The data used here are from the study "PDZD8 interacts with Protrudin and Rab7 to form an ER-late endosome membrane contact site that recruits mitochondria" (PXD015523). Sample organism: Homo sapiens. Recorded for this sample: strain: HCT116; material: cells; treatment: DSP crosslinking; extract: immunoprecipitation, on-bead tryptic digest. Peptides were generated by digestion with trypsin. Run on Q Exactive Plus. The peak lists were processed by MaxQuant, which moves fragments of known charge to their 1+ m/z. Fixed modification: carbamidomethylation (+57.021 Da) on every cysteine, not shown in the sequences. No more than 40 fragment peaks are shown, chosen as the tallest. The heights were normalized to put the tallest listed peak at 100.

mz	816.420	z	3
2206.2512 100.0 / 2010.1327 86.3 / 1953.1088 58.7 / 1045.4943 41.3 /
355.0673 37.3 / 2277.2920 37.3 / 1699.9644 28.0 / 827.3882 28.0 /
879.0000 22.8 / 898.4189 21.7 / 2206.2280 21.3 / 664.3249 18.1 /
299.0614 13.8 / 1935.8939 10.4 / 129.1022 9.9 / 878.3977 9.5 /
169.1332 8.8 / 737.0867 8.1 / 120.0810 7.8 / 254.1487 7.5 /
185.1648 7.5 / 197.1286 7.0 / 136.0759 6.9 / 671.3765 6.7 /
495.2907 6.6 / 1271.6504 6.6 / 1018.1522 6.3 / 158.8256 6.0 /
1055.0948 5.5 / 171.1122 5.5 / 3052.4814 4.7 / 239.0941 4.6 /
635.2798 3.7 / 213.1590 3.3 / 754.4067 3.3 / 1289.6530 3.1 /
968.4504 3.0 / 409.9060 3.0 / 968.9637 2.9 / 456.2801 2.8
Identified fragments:
- 664.3249: y(7)
- 827.3882: y(8)
- 898.4189: y(9)
- 1045.4943: y(10)
- 213.1590: b(2)
- 456.2801: b(4)
- 1289.6530: b(12)
- 129.1022: y(1)-H2O
- 1271.6504: b(12)-H2O
- 185.1648: a(2)
- 120.0810: immonium F
- 136.0759: immonium Y
Top candidate: IVKDVLEGYNGTIFAYGQTSSGK
P(correct): 90%
Modifications: none | Formula: C110H171N27O36 | Calculated mass: 2446.2380 Da | Matched intensity: 23% | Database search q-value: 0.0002 | Measured neutral mass: 2446.238 Da | Stretches of unproven order: I1-V2, K3-D4, V5-T12, G17-K23